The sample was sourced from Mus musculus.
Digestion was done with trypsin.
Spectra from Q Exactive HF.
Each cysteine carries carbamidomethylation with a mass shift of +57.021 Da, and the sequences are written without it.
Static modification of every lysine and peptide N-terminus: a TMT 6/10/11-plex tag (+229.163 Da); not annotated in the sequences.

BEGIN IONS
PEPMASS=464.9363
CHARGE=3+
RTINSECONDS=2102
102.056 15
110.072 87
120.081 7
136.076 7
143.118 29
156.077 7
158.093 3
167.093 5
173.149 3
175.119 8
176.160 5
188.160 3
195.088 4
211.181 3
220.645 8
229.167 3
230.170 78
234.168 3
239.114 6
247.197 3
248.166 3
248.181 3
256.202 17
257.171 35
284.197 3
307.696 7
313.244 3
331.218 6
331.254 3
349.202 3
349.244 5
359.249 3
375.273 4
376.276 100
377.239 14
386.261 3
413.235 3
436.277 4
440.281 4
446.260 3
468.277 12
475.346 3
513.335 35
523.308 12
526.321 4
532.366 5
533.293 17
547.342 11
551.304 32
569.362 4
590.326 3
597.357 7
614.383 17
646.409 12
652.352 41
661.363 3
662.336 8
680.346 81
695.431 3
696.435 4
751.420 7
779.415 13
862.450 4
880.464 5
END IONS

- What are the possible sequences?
  FSSEVTHK
Match confidence: very high, 99%

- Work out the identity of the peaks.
  - imm. E, 102.056
- imm. H, 110.072
- imm. F, 120.081
- cleaved tag, 230.170
- TH internal, 239.114
- y2 2+, 257.171
- y3 2+, 307.696
- a1, 349.244
- y1-NH3, 359.249
- y1, 376.276
- b1, 377.239
- y5-NH3 2+, 413.235
- a2, 436.277
- b2-H2O, 446.260
- y2, 513.335
- a3, 523.308
- b3-H2O, 533.293
- b3, 551.304
- y3-NH3, 597.357
- y3, 614.383
- a4, 652.352
- b4-H2O, 662.336
- b4, 680.346
- a5, 751.420
- b5, 779.415
- b6-H2O, 862.450
- b6, 880.464

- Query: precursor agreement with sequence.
  That is an error of +4.0 ppm, since the calculated m/z is 464.9344.

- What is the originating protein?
  E3 ubiquitin-protein ligase UBR2 (Ubr2, Q6WKZ8), residues 733 to 740.